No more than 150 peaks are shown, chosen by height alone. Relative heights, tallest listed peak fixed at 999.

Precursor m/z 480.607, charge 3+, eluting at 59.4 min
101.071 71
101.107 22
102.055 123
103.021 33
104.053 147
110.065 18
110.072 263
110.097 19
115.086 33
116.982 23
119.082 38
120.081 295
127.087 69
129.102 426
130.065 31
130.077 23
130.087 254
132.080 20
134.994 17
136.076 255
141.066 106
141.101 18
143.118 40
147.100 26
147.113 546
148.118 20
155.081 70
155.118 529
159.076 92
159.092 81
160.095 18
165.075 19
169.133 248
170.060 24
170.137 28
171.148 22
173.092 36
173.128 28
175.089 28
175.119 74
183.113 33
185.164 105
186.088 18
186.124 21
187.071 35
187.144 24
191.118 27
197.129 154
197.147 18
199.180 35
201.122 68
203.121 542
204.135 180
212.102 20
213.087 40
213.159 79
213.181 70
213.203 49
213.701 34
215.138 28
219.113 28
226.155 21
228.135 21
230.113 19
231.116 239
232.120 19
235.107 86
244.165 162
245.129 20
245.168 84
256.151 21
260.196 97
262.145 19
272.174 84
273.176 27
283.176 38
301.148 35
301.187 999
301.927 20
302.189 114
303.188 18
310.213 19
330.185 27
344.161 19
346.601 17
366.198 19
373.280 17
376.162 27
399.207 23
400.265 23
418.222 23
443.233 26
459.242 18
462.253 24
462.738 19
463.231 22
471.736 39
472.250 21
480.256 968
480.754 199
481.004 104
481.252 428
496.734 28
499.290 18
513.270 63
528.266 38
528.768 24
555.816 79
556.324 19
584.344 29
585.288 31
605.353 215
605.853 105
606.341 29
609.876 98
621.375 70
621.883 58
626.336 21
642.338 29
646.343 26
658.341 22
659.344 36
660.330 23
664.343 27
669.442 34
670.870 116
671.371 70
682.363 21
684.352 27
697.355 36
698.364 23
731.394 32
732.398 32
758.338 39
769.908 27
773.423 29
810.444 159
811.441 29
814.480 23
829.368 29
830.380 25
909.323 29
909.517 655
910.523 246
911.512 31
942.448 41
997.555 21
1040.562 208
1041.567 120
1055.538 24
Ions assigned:
| m/z | ion |
|---|---|
| 147.113 | y1 +K |
| 204.135 | y2 +G |
| 301.187 | y3 +P |
| 513.270 | y5 +PD |
| 997.555 | y9 |
| 555.816 | y10²⁺ +I |
| 605.353 | y11²⁺ +V |
| 670.870 | y12²⁺ +M |
| 231.116 | b2 +VM |
| 330.185 | b3 +V |
| 129.102 | y1-H2O |
| 130.087 | y1-NH3 |
| 186.124 | y2-H2O |
| 283.176 | y3-H2O |
| 203.121 | a2 |
| 127.087 | int PG-CO |
| 155.081 | int PG |
| 185.164 | int VI-CO |
| 187.144 | int IT-CO |
| 197.129 | int IT-H2O |
| 213.087 | int PD |
| 213.159 | int VI |
| 215.138 | int IT |
| 228.135 | int NL |
| 101.107 | imm(K) |
| 104.053 | imm(M) |
| 148.118 | y1+i |
| 232.120 | b2+i |
| 302.189 | y3+i |
| 605.853 | y11²⁺+i |
| 671.371 | y12²⁺+i |
Top candidate: VMVITRNLPDPGK
Assignment confidence: secure, 99%
Alternatives: none found
Mods: none; Calculated mass: 1438.7966 Da; Explained intensity: 37%; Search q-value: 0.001; Protein's organism: Mus musculus; Measured neutral mass: 1438.799 Da; Residues the ladder does not order: T5-L8, P9-D10

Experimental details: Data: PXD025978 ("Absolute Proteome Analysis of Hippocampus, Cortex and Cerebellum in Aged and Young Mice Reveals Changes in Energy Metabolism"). The sample under study is from Mus musculus. Sample details: strain: C57BL/10J; extract: SDS lysate, MED FASP LysC and trypsin digest. Enzyme: trypsin. Spectra were recorded on Q Exactive HF using HCD fragmentation.